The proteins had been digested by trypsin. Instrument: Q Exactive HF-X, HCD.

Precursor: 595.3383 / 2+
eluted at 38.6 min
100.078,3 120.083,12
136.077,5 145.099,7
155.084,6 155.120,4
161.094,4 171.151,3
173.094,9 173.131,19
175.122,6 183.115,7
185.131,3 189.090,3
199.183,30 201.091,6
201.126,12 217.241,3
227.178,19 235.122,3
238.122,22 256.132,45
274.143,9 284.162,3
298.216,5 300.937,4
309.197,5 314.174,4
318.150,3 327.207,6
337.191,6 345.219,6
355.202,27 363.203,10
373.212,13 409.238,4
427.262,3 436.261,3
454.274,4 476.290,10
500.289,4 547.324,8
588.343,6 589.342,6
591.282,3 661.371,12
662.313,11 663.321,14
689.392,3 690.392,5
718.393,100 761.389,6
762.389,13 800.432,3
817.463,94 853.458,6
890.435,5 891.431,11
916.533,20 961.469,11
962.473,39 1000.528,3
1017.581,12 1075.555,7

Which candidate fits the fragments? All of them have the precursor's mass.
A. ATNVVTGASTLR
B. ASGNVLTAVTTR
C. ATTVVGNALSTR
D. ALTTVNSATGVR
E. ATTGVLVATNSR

Answer: C

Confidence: almost certain
Peak labels:
a2	145.099
b2-18	155.084
int. ST-28	161.094
b2	173.094
int. TV-28	173.131
y1	175.122
int. TV-18	183.115
int. AL	185.131
int. ST	189.090
int. TV	201.126
b3-18	256.132
b3	274.143
a4	345.219
b4-18	355.202
y3	363.203
b4	373.212
y8(2+)	409.238
b5-18	454.274
y4	476.290
y10-18(2+)	500.289
y5	547.324
y6	661.371
y7	718.393
y8-17	800.432
y8	817.463
y9	916.533
y10	1017.581